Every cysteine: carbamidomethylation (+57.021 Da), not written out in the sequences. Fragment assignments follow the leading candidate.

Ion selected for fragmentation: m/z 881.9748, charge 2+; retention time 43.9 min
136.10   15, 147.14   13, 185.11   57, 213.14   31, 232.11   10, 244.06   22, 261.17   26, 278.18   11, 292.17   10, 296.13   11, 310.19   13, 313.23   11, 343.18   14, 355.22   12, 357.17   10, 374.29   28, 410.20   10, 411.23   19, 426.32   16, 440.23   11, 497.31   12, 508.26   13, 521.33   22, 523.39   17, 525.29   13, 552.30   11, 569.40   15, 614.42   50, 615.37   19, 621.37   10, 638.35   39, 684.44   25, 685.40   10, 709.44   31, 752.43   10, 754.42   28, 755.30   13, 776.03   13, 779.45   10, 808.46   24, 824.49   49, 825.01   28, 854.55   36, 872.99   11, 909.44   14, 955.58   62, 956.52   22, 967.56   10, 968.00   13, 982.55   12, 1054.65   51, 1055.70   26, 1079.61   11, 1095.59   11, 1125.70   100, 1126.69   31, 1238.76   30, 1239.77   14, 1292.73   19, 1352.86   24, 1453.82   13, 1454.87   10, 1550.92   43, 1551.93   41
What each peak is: 147.14 (y1), 261.17 (y2), 374.29 (y3), 521.33 (y4), 684.44 (y5), 854.55 (y7), 955.58 (y8), 1054.65 (y9), 1125.70 (y10), 1238.76 (y11), 1352.86 (y12), 1453.82 (y13), 1550.92 (y14), 776.03 (y14(2+)), 824.49 (y15(2+)), 213.14 (b2), 310.19 (b3), 411.23 (b4), 525.29 (b5), 638.35 (b6), 709.44 (b7), 808.46 (b8), 909.44 (b9), 1079.61 (b11), 357.17 (y3-NH3), 779.45 (y6-H2O), 292.17 (b3-H2O), 508.26 (b5-NH3), 621.37 (b6-NH3), 185.11 (a2), 497.31 (a5), 872.99 (prec-H2O(2+)), 136.10 (immonium Y), 685.40 (y5 isotope), 956.52 (y8 isotope), 1055.70 (y9 isotope), 1126.69 (y10 isotope), 1239.77 (y11 isotope), 1454.87 (y13 isotope), 1551.93 (y14 isotope)
Ranked matches:
- DPPTNLAVTGIYFLNK, probability 99%
Modified residues: none
Matched intensity: 73%
Bond coverage: 14 of 15
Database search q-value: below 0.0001
From protein: Glucose-1-phosphate thymidyltransferase (Nmar_0124, A9A1Q3)
Species: Nitrosopumilus maritimus
Residues the ladder does not order: G10-I11

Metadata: Species: Nitrosopumilus maritimus SCM1. Experimental condition: strain: SCM1; material: whole cells; medium: trace metal clean medium with 1 mM ammonia. The protein sample was treated with trypsin for digestion. Acquired on Orbitrap Fusion. Fragment m/z values are accurate only to about 0.5.